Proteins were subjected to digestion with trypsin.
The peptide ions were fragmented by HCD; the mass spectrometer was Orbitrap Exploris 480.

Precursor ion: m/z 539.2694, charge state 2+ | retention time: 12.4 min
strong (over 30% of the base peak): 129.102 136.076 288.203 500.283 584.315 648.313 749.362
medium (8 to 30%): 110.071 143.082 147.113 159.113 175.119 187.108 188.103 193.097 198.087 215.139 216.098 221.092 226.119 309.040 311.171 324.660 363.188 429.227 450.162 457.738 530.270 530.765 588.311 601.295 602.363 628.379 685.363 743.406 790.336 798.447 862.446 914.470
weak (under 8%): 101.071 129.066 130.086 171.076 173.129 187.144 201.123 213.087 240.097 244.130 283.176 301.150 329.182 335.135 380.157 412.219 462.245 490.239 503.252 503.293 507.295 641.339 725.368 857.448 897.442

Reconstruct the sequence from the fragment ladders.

The precursor m/z of 539.2694 at charge 2+ translates to a neutral mass of 1076.524 Da.

From the C-terminus, the y series, with water plus one proton (19.018) as its origin:
y1 175.119: +156.101 = R
y2 288.203: +113.084 = L/I
y4 500.283: +212.080 = a mass that would fit D + P
y5 628.379: +128.096 = K
y6 743.406: +115.027 = D
y7 857.448: +114.042 = N
y8 914.470: +57.022 = G
Spacing between the final y ion and MH+: 163.06 = Y

The b-ion series, read from the N-terminus, with a start of 1.007 (one proton):
b2 221.092: +220.085 = a mass that would fit G + Y
b3 335.135: +114.043 = N
b4 450.162: +115.027 = D
b? 790.336: +340.174 = an unassigned stretch
Remaining mass between the last b ion and MH+ - H2O: 269.18 = a mass that would fit L/I + R

Result: YGNDK<212.080>LR, incomplete where a mass is shown. Each L may be isoleucine.

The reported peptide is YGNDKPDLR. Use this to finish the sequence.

PD accounts for the 212.080 gap (calc. 212.080).
Its calculated mass is 1076.525 Da, and the precursor gives 1076.524.

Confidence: 0.99
Assignments: {"imm. Y": 136.076, "y1": 175.119, "a2": 193.097, "int PD": 213.087, "b2": 221.092, "int DK": 244.130, "y2": 288.203, "b3": 335.135, "y7^2+": 429.227, "b4": 450.162, "y8^2+": 457.738, "y4": 500.283, "precursor-18^2+": 530.270, "y5": 628.379, "y6": 743.406, "b7": 790.336, "y7": 857.448, "y8-17": 897.442, "y8": 914.470}